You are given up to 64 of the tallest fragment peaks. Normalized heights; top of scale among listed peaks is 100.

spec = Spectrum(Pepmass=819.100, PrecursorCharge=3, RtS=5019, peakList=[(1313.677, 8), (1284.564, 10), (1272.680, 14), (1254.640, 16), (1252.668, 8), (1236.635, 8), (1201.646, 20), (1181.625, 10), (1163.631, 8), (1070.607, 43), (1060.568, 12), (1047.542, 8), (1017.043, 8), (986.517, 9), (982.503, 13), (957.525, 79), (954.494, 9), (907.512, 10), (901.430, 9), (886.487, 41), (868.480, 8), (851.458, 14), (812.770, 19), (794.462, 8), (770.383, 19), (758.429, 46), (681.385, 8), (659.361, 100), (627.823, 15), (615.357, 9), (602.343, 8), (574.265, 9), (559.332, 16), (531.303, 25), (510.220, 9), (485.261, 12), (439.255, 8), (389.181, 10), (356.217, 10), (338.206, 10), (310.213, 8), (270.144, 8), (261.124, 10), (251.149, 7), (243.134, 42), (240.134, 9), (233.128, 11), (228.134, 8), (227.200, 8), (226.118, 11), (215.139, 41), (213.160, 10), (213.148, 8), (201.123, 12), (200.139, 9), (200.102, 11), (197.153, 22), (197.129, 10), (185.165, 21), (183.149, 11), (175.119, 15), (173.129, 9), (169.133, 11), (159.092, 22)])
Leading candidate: EIIEPVLC(cam)TQAMIAQVGAGLWR (0.99)
Molecular formula: C109H179N29O31S2
Calculated mass: 2454.2763 Da
Intensity explained: 65%
Bonds covered: 17 of 21
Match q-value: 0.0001
Source protein: E3 ubiquitin-protein ligase UBR1 (Ubr1, Q9VX91)
Taxon: Drosophila melanogaster
Neutral mass: 2454.278 Da
Residues the ladder does not order: P5-V6, T9-Q10, G19-W21
Fragment annotation: y1 (175.12), y4 (531.30), y5 (602.34), y6 (659.36), y7 (758.43), y8 (886.49), y9 (957.53), y10 (1070.61), y11 (1201.65), y12 (1272.68), y21++ (1163.63), b2 (243.13), b3 (356.22), b4 (485.26), b6 (681.39), b7 (794.46), b8 (954.49), b11 (1254.64), b3-H2O (338.21), b11-H2O (1236.64), a2 (215.14), internal-PV-CO (169.13), internal-VL-CO (185.17), internal-PV (197.13), internal-QA (200.10), internal-QV-CO (200.14), internal-VL (213.16), internal-QV (228.13), internal-PVL (310.21), internal-IEPV (439.26), Imm-W (159.09)

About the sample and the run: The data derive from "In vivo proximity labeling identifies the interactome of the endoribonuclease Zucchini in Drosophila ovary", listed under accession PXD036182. The sample analysed here came from Drosophila melanogaster. Ovaries lysed in SDS, acetone precipitated, urea denatured, reduced, alkylated, trypsin digested; biotinylated peptides enriched on streptavidin beads and eluted with acetonitrile/TFA; label-free LC-MS/MS on Orbitrap Eclipse. Recorded for this sample: material: ovary; genotype: transgenic Zucchini-TurboID; treatment: bait: Zucchini-TurboID; extract: streptavidin-enriched biotinylated peptides. Digestion of the proteins employed trypsin. Fragmentation was carried out by HCD, with Orbitrap Eclipse as the instrument.